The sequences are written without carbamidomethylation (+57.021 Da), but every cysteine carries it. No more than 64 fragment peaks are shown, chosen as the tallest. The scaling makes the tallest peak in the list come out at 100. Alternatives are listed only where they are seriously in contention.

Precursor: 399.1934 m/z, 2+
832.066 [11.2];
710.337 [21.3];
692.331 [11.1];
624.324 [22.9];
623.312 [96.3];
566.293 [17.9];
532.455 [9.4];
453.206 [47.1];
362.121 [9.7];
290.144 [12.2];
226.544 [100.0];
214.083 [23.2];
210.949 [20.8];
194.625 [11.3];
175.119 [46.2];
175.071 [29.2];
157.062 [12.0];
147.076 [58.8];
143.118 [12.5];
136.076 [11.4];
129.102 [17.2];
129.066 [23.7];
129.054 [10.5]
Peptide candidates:
1) SSGLYDR (confidence 99%)
Mods: none; Calculated mass: 796.3715 Da; Error: +0.9 ppm; Explained intensity: 61%; Source protein: Cellobiose phosphorylase (SAMN02745226_00450, A0A1M7S434); Species: Fervidobacterium gondwanense; Precursor neutral mass: 796.372 Da
Peak assignments: 175.119 y1, 290.144 y2, 453.206 y3, 566.293 y4, 623.312 y5, 710.337 y6, 175.071 b2, 692.331 y6-H2O, 157.062 b2-H2O, 214.083 b3-H2O, 147.076 a2, 136.076 immonium Y

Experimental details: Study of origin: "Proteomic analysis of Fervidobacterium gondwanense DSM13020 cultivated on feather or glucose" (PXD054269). Sample species: Fervidobacterium gondwanense DSM 13020. The study asks which enzymes thermophilic Fervidobacterium strains use to degrade feather keratin, comparing cells grown on chicken feather or glucose as sole carbon source. This dataset covers the non-keratinolytic strain F. gondwanense DSM 13020, used as a negative control, with both cellular proteome and exoproteome analysed by label-free shotgun proteomics. Proteins extracted by bead-beating, short SDS-PAGE migration, single band excised, cysteine alkylation, trypsin digestion; peptides analysed on Orbitrap Exploris 480 in data-dependent mode; spectral counting quantification. Sample conditions: strain: DSM 13020; genome: CP126501. Cleaved with trypsin. MS used: Orbitrap Exploris 480.